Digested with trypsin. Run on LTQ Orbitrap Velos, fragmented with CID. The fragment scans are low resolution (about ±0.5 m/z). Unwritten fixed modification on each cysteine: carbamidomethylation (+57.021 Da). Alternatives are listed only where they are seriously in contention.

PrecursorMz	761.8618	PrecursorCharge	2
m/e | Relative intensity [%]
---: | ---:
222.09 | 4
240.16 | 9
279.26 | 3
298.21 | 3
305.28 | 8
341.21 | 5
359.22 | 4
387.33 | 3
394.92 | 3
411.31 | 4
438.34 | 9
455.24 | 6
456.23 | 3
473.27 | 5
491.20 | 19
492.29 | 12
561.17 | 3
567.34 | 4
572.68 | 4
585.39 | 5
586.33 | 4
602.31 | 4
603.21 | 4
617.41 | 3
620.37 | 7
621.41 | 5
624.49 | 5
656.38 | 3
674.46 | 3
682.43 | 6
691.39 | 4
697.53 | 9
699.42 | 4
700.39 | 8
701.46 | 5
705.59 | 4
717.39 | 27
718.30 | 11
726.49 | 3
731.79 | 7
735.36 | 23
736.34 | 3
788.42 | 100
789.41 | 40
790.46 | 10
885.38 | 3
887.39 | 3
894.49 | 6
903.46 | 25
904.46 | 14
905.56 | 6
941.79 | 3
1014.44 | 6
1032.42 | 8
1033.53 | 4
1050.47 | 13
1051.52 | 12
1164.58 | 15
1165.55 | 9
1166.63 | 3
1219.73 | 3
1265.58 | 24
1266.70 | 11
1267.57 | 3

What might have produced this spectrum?
EKTNFDPAEWGTK (99%)

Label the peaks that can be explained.
788.42 (y7), 789.41 (y7 M+1), 717.39 (b6-H2O), 903.46 (y8 or b8), 1265.58 (y11), 735.36 (b6), 491.20 (y4), 1164.58 (y10), 1050.47 (y9), 1266.70 (y11 M+1), 697.53 (y12 2+), 240.16 (b2-H2O), 1165.55 (y10 M+1), 305.28 (y3), 455.24 (b4-H2O), 1014.44 (b9-H2O), 341.21 (b3-H2O), 359.22 (b3), 691.39 (y6), 736.34 (b6 M+1), 394.92 (y7 2+)